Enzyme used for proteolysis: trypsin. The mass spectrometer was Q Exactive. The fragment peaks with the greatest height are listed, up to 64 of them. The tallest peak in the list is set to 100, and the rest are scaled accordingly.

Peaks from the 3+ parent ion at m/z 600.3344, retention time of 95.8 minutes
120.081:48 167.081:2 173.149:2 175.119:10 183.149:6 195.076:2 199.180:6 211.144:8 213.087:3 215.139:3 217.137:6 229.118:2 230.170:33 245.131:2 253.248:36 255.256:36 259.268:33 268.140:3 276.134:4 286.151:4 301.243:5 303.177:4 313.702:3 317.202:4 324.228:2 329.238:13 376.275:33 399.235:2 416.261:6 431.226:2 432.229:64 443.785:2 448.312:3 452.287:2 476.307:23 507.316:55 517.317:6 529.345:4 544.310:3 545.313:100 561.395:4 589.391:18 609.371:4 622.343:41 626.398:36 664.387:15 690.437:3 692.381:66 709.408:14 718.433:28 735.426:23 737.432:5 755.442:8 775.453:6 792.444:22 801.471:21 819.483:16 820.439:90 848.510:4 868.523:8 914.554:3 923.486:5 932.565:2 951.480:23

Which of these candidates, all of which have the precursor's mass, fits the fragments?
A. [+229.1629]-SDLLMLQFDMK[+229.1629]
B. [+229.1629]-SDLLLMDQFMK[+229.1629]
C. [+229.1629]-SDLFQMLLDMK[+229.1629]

C fits best. Looking at matched b and y ions, we get 6 for A, 5 for B and 11 for C.

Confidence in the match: 99%
Annotated peaks:
ion	m/z
b3	545.313
b5	820.439
b4	692.381
b2	432.229
y2	507.316
immonium F	120.081
y3	622.343
y1	376.275
tag ion	230.170
y4	735.426
b6	951.480
a5	792.444
a4	664.387
a3	517.317
int. ML-CO	217.137
a6	923.486
y5	848.510
int. FQ	276.134
b1	317.202
int. ML	245.131
int. DL	229.118